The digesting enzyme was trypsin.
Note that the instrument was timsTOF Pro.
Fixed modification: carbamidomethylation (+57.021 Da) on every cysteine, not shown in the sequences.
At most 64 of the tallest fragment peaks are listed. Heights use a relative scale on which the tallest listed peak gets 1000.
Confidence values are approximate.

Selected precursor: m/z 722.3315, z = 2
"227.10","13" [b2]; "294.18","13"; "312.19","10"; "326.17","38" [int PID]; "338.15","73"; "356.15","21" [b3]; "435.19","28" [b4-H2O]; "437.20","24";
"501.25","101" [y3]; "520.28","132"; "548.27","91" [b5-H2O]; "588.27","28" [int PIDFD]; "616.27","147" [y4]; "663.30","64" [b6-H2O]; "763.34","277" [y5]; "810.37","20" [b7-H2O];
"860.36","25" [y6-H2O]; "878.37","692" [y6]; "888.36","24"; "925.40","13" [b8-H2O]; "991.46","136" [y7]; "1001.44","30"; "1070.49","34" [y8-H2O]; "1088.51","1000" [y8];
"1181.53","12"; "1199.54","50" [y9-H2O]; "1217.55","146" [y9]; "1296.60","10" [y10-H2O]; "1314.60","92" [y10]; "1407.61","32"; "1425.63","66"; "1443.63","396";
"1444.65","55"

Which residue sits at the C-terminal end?
R, arginine.

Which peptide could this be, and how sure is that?
EPEPIDFDYYR
Confidence: 0.99
Runners-up: n/a

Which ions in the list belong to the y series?
y3, y4, y5, y6, y7, y8, y9 and y10.

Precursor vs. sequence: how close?
Calculated m/z: 722.3250; error: +9.0 ppm.

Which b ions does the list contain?
b2 and b3.